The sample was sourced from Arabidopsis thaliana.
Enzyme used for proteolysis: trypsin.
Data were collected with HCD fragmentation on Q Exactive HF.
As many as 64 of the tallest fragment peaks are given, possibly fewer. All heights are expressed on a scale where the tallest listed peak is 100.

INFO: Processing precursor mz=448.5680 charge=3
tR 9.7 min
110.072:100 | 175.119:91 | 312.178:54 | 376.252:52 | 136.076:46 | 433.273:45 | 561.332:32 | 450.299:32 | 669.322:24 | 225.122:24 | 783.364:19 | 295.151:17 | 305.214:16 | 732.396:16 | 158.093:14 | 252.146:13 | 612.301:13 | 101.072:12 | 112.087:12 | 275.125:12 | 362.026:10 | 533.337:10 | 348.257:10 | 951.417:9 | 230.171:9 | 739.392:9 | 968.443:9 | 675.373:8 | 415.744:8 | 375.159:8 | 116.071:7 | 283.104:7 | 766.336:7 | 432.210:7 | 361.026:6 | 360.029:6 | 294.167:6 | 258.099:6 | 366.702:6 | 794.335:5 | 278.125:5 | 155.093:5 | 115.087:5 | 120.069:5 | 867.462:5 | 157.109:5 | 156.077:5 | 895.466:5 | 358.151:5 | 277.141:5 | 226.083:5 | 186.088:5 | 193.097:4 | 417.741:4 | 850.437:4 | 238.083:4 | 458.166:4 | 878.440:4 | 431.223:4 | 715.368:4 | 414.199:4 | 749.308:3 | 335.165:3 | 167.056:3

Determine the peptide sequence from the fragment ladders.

The precursor appears at m/z 448.5680 with charge 3+; its neutral mass is 1342.682 Da.

y-ion series, C-terminus onward, starting at 19.018 (water plus a proton):
y1 175.119: +156.101 = R
y2 312.178: +137.059 = H
y4 612.301: +300.123 = maybe H + Y, or N + W; order not shown
y5 669.322: +57.021 = G
y6 783.364: +114.042 = N
y8 968.443: +185.079 = maybe A + N, or G + Q; order not shown
Final y -> MH+: 375.25 = A with the terminal +304.21

Here is the b series, read from the N-terminus and starting from a proton (1.007):
b1 376.252: +375.245 = A with the terminal +304.21
b2 433.273: +57.021 = G
b3 561.332: +128.059 = Q
b4 675.373: +114.041 = N
b5 732.396: +57.023 = G
b6 895.466: +163.070 = Y
Beyond the last b ion, up to the whole peptide (MH+, less water): 430.21 = an unread stretch

Given the precursor mass, the b ion at 895.466 and the y ion at 312.178 break bonds that are 137.05 apart: H

The spectrum is assigned to [TMTpro]-AGQNGYHHR, calculated mass 1342.682 Da.

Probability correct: 0.99
Fragment matches:
101.072,imm. Q
110.072,imm. H
112.087,imm. R-NH3
136.076,imm. Y
157.109,y1-H2O
158.093,y1-NH3
175.119,y1
186.088,int(GQ)
225.122,y3^2
275.125,int(HH)
294.167,y2-H2O
295.151,y2-NH3
305.214,cleaved tag
312.178,y2
335.165,y5^2
348.257,a1
358.151,int(GYH)
376.252,b1
431.223,y3-H2O
432.210,y3-NH3
433.273,b2
533.337,a3
561.332,b3
612.301,y4
669.322,y5
675.373,b4
715.368,b5-NH3
732.396,b5
766.336,y6-NH3
783.364,y6
867.462,a6
878.440,b6-NH3
895.466,b6
951.417,y8-NH3
968.443,y8